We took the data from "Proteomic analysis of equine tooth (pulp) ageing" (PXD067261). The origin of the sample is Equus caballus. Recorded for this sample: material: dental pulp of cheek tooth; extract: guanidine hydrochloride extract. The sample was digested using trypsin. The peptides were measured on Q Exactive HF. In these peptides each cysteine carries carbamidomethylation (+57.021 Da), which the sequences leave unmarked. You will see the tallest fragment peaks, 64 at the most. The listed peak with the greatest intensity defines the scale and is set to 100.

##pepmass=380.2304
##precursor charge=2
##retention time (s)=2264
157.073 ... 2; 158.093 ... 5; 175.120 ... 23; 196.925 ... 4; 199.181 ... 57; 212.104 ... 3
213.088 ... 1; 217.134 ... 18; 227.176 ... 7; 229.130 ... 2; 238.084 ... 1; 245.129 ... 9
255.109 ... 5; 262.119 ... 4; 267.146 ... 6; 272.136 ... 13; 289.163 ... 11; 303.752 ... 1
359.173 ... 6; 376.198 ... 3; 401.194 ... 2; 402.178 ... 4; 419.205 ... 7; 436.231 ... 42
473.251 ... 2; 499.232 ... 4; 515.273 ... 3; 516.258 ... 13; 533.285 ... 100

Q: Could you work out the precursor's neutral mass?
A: From (m/z − 1.00728) × 2 we get 758.446 Da.

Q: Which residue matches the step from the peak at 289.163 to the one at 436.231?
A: Measured gap 147.068 versus residue mass 147.068: a match to phenylalanine (F).

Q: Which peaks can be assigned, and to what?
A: 175.120 -> y1; 289.163 -> y3; 436.231 -> y4; 533.285 -> y5; 267.146 -> y5(2+); 227.176 -> b2; 158.093 -> y1-17; 272.136 -> y3-17; 419.205 -> y4-17; 516.258 -> y5-17; 199.181 -> a2; 217.134 -> int. PF-28; 245.129 -> int. PF; 262.119 -> int. FGG; 359.173 -> int. PFGG

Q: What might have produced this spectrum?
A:
- LLPFGGR (prob. 0.95)

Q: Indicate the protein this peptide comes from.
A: Eukaryotic translation initiation factor 6 (EIF6, A0A9L0RCY0), residues 252 to 258.

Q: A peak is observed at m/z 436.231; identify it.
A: Peak at m/z 436.231, assigned y4: the last 4 residues (FGGR), charge 1+.